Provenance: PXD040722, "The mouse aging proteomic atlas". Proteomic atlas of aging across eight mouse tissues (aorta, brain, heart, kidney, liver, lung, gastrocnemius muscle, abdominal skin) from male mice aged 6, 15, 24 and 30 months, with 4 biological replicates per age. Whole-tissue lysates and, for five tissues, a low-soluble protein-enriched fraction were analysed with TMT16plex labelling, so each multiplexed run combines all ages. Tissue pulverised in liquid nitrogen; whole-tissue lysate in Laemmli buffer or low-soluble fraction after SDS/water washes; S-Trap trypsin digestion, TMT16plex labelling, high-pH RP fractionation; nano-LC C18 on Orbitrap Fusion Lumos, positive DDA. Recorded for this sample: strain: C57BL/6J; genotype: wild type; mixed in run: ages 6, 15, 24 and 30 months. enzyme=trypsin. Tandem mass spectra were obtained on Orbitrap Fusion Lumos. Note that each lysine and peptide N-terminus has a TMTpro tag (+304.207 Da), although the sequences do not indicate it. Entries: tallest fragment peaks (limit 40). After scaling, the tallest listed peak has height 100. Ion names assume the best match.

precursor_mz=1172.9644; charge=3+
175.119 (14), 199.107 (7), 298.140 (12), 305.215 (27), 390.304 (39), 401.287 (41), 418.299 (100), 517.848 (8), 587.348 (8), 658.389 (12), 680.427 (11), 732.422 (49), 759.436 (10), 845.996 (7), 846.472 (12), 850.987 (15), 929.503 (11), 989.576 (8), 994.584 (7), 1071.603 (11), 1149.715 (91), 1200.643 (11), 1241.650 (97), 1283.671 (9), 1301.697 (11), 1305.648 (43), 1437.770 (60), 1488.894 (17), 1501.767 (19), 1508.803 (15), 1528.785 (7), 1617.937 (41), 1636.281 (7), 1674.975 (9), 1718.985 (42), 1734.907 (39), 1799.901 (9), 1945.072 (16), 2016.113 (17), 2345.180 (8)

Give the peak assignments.
ion	m/z
y1+	175.119
y3+	401.287
y5+	587.348
y6+	658.389
y7+	759.436
y8+	846.472
y12+	1305.648
y14+	1501.767
b1+	418.299
b4++	517.848
b5+	1149.715
b7++	680.427
b8+	1488.894
b9+	1617.937
b10+	1718.985
b12+	1945.072
b13+	2016.113
y9-CH4SO+	929.503
y12-CH4SO+	1241.650
y14-CH4SO+	1437.770
y15-CH4SO+	1508.803
y17-CH4SO+	1734.907
b10-H2O++	850.987
a1+	390.304
int TP	199.107
int PEA	298.140
int PSKD	732.422
intact tag	305.215

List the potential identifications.
IPSKDPLEETPEAPVPTNM[Oxidation]STAADLLR
Probability: 0.99

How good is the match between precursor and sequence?
From the calculated m/z, 1172.9632, an error of +1.0 ppm follows.

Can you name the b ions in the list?
b1, b4, b5, b7, b8, b9, b10, b12 and b13.

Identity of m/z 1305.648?
m/z 1305.648 corresponds to y12+, i.e. the last 12 residues (PTNMSTAADLLR), charge 1+.

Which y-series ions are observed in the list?
y1, y3, y5, y6, y7, y8, y12 and y14.